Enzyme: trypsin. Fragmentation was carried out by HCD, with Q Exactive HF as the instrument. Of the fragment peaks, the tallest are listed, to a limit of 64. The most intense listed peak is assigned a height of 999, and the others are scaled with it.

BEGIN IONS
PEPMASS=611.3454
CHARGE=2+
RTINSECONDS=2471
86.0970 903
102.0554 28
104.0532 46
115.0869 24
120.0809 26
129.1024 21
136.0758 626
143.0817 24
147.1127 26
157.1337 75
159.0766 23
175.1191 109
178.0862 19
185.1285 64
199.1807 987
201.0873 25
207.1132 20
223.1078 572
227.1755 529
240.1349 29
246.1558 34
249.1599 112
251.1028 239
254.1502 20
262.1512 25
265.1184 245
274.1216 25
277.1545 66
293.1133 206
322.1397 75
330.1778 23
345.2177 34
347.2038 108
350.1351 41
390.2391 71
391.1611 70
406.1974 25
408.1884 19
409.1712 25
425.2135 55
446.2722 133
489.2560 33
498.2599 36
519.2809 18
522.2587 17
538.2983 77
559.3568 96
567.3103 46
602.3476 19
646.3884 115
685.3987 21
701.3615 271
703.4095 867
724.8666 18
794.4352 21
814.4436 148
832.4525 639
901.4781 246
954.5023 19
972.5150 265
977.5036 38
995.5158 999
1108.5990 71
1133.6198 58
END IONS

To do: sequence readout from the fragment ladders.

The precursor has m/z 611.3454 and charge 2+, which gives a neutral mass of 1220.676 Da.

In the y series, reading runs from the C-terminus and begins at water plus a proton (19.018):
y1 175.1191: +156.1013 = R
y2 246.1558: +71.0367 = A
y3 347.2038: +101.0480 = T
y4 446.2722: +99.0684 = V
y5 559.3568: +113.0846 = L/I
y6 646.3884: +87.0316 = S
y7 703.4095: +57.0211 = G
y8 832.4525: +129.0430 = E
y9 995.5158: +163.0633 = Y
y10 1108.5990: +113.0832 = L/I
Intact peptide (MH+) less the final y ion: 113.08 = L/I

Start at 1.007 (a proton) and follow the b series from the N-terminus:
b2 227.1755: +226.1682 = a gap consistent with L/I + L/I
b3 390.2391: +163.0636 = Y
b4 519.2809: +129.0418 = E

The match is LLYEGSLVTAR (calculated mass 1220.676 Da). The steps do not tell L from I, so the letters chosen there are not shown by the ladders.

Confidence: secure, 99%
Fragment assignments: imm L/I 86.0970, imm E 102.0554, imm Y 136.0758, y1+ 175.1191, a2+ 199.1807, b2+ 227.1755, y2+ 246.1558, internal LY-CO 249.1599, internal YE-CO 265.1184, internal LY 277.1545, internal YE 293.1133, y3-NH3+ 330.1778, y3+ 347.2038, internal YEG 350.1351, b3+ 390.2391, internal LYE 406.1974, y4+ 446.2722, y9-H2O++ 489.2560, y9++ 498.2599, b4+ 519.2809, y5+ 559.3568, y6+ 646.3884, y7-H2O+ 685.3987, y7+ 703.4095, y8-H2O+ 814.4436, y8+ 832.4525, y9-H2O+ 977.5036, y9+ 995.5158, y10+ 1108.5990